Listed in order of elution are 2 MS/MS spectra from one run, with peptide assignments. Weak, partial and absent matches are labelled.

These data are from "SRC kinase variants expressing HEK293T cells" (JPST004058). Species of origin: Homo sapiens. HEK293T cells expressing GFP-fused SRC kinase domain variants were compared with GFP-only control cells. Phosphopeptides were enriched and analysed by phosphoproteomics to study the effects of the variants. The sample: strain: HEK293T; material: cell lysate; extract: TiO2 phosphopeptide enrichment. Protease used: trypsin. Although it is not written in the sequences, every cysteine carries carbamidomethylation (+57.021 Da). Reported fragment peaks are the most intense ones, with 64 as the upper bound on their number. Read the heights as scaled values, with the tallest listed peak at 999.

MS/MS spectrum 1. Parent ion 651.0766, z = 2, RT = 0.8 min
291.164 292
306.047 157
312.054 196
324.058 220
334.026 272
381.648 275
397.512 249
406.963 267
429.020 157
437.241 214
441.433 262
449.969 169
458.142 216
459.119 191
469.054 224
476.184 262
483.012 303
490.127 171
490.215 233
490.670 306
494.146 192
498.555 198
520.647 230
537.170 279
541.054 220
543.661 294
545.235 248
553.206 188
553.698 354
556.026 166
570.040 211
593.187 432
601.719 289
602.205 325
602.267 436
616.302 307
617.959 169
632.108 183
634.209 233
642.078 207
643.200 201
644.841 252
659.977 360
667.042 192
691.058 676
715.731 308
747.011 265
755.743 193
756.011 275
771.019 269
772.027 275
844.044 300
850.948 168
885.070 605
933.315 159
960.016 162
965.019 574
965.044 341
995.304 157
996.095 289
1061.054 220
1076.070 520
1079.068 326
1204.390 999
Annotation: no assignments
Best match: unknown

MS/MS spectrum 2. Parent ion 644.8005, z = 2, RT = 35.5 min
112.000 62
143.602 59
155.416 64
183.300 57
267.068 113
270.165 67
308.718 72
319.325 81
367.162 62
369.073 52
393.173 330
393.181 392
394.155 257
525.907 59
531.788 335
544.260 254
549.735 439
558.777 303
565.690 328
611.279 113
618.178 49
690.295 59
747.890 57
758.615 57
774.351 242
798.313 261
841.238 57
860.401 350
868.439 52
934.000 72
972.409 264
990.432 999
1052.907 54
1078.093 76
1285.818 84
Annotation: no assignments
Best match: no reliable match